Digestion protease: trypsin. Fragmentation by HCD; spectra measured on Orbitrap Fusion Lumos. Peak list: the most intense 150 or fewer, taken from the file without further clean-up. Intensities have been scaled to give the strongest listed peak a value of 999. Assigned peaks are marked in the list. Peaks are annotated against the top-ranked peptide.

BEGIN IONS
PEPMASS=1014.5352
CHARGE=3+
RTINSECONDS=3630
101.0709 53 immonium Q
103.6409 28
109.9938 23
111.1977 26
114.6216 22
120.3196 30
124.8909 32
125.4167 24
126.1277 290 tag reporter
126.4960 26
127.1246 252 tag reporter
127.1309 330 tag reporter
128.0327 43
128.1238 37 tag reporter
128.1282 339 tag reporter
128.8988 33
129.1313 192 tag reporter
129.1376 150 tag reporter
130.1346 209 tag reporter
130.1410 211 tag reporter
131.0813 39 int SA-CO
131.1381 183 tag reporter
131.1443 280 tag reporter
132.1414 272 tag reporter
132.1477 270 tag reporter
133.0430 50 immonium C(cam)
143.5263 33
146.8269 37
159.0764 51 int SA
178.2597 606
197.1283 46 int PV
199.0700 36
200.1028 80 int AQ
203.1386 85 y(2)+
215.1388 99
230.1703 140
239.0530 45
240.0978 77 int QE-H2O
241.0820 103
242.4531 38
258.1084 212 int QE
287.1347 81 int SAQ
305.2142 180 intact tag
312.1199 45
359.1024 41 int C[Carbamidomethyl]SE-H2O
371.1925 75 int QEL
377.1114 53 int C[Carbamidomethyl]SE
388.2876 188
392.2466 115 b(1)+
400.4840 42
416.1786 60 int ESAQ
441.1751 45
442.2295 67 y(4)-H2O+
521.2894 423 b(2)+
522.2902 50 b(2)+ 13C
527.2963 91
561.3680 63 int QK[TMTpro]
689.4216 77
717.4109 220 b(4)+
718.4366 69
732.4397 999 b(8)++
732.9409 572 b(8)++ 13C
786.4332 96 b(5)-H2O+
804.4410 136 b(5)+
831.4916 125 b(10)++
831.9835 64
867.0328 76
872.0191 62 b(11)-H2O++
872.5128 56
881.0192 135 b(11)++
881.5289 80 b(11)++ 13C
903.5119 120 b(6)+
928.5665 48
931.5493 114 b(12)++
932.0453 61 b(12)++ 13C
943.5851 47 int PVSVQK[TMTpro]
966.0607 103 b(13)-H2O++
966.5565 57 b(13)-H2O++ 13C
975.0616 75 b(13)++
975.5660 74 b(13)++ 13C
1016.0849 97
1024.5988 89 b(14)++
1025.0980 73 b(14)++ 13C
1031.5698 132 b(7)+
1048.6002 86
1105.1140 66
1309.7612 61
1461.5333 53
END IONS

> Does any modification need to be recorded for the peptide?
Yes, record a TMTpro tag on the N-terminus, a TMTpro tag on K8 and carbamidomethylation on C15.

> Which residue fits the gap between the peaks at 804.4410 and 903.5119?
Subtraction gives 99.0709, which matches the residue mass of valine (V) (99.0684).

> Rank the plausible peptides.
[TMTpro]-SEPVSVQK[TMTpro]PTVTSVC[Carbamidomethyl]SESAQELA
Confidence: 99%

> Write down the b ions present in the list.
b1, b2, b4, b5, b6, b7, b8, b10, b11, b12, b13 and b14.